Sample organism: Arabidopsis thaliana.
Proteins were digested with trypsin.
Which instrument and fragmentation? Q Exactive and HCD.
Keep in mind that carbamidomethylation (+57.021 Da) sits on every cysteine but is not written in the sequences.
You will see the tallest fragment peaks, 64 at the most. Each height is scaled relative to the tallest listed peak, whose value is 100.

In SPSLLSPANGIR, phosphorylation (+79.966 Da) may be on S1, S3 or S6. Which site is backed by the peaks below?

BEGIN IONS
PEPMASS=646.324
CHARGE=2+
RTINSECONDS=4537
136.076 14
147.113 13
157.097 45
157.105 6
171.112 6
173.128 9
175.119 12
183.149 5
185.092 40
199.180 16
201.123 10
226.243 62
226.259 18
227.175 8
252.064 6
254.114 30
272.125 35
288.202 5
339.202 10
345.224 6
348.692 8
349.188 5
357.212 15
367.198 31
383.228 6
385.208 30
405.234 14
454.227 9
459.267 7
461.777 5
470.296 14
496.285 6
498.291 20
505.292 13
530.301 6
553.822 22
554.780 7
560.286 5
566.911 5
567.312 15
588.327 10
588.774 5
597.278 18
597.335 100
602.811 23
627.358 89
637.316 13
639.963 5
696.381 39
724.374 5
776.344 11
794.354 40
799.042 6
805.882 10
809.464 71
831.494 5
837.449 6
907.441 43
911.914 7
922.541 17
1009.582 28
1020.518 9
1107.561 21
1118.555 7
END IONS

S6 carries the modification: SPSLLS[Phospho]PANGIR. On the basis of b3 at 272.125, y7 at 794.354 and y8 at 907.441, the site that fits is S6, not S3. Checked against b2 at 185.092, y7 at 794.354 and y8 at 907.441: S6 fits, no fit for S1.

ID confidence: 99%
Annotated peaks:
y1: 175.119
y2: 288.202
y3: 345.224
y4: 459.267
y5: 530.301
y6: 627.358
y7: 794.354
y8: 907.441
y8 2+: 454.227
y9: 1020.518
y10: 1107.561
y11 2+: 602.811
b2: 185.092
b3: 272.125
b4: 385.208
b5: 498.291
y7-H3PO4: 696.381
y7-H2O: 776.344
y7-H3PO4 2+: 348.692
y8-H3PO4: 809.464
y8-H3PO4 2+: 405.234
y9-H3PO4: 922.541
y9-H3PO4 2+: 461.777
y10-H3PO4: 1009.582
y10-H3PO4 2+: 505.292
y11-H3PO4 2+: 553.822
b3-H2O: 254.114
b4-H2O: 367.198
b6-H3PO4: 567.312
a2: 157.097
a4: 357.212
a5: 470.296
precursor-H3PO4 2+: 597.335
precursor-H2O 2+: 637.316
internal GI: 171.112
internal SL-CO: 173.128
internal LL-CO: 199.180
internal SL: 201.123
internal LL: 227.175